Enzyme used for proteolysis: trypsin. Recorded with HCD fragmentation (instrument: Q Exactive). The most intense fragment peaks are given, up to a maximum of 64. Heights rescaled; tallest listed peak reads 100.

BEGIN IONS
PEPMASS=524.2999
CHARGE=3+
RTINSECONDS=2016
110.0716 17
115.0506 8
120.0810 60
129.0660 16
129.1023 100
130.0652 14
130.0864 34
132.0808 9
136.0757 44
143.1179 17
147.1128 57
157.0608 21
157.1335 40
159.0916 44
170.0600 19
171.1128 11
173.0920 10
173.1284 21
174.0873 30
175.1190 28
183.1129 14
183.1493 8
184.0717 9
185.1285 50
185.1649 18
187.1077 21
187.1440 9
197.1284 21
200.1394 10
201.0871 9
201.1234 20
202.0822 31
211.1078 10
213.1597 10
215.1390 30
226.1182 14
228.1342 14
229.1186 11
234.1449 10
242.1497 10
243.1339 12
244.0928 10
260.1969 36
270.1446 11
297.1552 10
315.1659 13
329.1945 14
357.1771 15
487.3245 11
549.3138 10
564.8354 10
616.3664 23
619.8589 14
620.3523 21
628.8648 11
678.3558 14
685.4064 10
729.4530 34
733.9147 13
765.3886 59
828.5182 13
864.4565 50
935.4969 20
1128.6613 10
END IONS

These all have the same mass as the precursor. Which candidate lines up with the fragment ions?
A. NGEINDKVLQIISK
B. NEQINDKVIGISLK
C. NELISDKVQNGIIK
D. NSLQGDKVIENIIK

D, peptide NSLQGDKVIENIIK.

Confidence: 99%
Labelled peaks: 129.1023 = y1-H2O; 130.0864 = y1-NH3; 147.1128 = y1; 174.0873 = a2; 184.0717 = b2-H2O; 187.1440 = y3²⁺; 202.0822 = b2; 260.1969 = y2; 297.1552 = b3-H2O; 315.1659 = b3; 357.1771 = internal IEN; 487.3245 = y4; 564.8354 = y10²⁺; 616.3664 = y5; 619.8589 = y11-H2O²⁺; 620.3523 = y11-NH3²⁺; 628.8648 = y11²⁺; 685.4064 = y12²⁺; 729.4530 = y6; 828.5182 = y7; 1128.6613 = y10